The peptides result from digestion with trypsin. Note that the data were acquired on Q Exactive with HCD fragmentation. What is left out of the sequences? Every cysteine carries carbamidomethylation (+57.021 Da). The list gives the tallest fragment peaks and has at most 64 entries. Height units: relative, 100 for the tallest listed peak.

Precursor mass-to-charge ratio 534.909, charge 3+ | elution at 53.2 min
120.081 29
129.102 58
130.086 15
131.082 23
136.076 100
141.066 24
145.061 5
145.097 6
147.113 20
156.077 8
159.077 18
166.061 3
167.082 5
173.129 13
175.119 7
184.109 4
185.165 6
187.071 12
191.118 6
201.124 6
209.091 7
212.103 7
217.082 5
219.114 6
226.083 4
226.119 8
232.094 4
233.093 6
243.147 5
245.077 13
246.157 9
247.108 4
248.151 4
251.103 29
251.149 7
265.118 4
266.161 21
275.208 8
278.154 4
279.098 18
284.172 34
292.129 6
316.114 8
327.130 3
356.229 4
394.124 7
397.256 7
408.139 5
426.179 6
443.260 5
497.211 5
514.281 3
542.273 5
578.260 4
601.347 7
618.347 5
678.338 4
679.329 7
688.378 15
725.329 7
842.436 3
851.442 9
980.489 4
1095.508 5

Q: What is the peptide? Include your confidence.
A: GTADYDEYSGFIHK, very strong, 99%

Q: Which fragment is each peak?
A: immonium F at 120.08; y1-H2O+ at 129.10; y1-NH3+ at 130.09; a2+ at 131.08; immonium Y at 136.08; b2-H2O+ at 141.07; int. SG at 145.06; y1+ at 147.11; b2+ at 159.08; int. AD at 187.07; b3-H2O+ at 212.10; int. DE-CO at 217.08; int. YS-H2O at 233.09; int. DE at 245.08; int. YS at 251.10; int. IH at 251.15; y2-H2O+ at 266.16; int. DY at 279.10; y2+ at 284.17; int. SGF at 292.13; b4-H2O+ at 327.13; int. DYD at 394.12; y3+ at 397.26; int. YDE at 408.14; y5+ at 601.35; y6+ at 688.38; y7+ at 851.44; y8+ at 980.49; y9+ at 1095.51

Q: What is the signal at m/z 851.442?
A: The ion observed at m/z 851.442 is y7+. It represents the last 7 residues (YSGFIHK), charge 1+.

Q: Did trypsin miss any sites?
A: Missed sites: 0.